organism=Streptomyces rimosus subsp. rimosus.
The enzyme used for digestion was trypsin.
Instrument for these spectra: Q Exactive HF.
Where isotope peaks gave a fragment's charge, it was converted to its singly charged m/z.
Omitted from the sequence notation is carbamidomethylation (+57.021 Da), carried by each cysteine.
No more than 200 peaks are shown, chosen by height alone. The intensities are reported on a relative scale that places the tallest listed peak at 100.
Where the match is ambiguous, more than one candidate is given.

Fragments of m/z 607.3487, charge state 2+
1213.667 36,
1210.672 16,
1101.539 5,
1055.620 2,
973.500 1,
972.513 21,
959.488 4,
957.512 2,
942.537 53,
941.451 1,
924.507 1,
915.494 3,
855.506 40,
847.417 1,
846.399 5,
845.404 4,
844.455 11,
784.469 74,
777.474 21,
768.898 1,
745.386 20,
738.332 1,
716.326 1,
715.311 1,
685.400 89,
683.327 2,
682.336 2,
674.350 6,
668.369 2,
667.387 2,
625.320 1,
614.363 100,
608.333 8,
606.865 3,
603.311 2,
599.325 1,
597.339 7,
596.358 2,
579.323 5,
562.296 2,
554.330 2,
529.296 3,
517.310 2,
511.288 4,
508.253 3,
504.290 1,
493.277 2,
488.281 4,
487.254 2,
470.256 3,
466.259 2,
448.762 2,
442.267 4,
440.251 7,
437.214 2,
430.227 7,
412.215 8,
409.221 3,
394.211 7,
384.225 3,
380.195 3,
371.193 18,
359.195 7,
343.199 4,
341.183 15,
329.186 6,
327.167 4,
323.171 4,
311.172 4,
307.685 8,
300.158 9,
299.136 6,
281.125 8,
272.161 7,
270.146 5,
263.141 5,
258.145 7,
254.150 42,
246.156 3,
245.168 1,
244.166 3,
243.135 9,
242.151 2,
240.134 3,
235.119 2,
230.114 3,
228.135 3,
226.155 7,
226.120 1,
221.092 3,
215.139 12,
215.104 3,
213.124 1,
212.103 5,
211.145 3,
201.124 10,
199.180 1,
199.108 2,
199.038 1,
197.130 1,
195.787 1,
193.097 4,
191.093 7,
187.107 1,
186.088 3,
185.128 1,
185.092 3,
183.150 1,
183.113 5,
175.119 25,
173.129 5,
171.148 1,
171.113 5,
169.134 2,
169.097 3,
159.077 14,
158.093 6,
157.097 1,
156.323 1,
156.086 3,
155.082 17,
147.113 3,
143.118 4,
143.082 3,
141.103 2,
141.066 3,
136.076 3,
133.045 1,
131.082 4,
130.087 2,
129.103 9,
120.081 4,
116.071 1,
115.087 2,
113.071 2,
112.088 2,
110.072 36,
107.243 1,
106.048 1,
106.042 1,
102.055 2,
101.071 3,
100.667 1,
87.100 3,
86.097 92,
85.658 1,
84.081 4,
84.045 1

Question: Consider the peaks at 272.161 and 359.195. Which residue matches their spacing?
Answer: The gap equals 87.034 and corresponds to serine (S), which has a residue mass of 87.032.

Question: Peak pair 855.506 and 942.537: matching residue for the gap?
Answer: The difference is 87.031, which corresponds to serine (S), residue mass 87.032.

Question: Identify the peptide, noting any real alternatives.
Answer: ASLSAVAPGTALR
Assignment confidence: 99%

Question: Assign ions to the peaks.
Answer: y1 = 175.119 | y5 = 517.310 | y6 = 614.363 | y6++ = 307.685 | y7 = 685.400 | y8 = 784.469 | y9 = 855.506 | y10 = 942.537 | y11 = 1055.620 | b2 = 159.077 | b3 = 272.161 | b4 = 359.195 | b5 = 430.227 | b6 = 529.296 | y1-NH3 = 158.093 | y6-H2O = 596.358 | y6-NH3 = 597.339 | y7-H2O = 667.387 | y7-NH3 = 668.369 | y8-NH3++ = 384.225 | b2-H2O = 141.066 | b3-H2O = 254.150 | b4-H2O = 341.183 | b5-H2O = 412.215 | b6-H2O = 511.288 | a2 = 131.082 | a3 = 244.166 | int(AP-CO) = 141.103 | int(AV-CO) = 143.118 | int(PG) = 155.082 | int(AP) = 169.097 | int(AV) = 171.113 | int(SL-CO) = 173.129 | int(SL-H2O) = 183.113 | int(AL) = 185.128 | int(SL) = 201.124 | int(GTA-H2O) = 212.103 | int(APG) = 226.120 | int(GTA) = 230.114 | int(SAV-H2O) = 240.134 | int(AVA) = 242.151 | int(SAV) = 258.145 | int(APGT) = 327.167 | int(GTAL) = 343.199 | int(PGTAL) = 440.251 | Imm-L/I = 86.097 | Imm-R-NH3 = 112.088 | Imm-L/I iso1 = 87.100 | int(PG) iso1 = 156.086 | a3 iso1 = 245.168

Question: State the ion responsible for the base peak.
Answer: What appears at m/z 614.363 is y6, namely the last 6 residues (PGTALR), charge 1+.

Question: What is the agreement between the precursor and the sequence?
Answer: Taking 607.3486 as the calculated m/z, the error equals +0.2 ppm.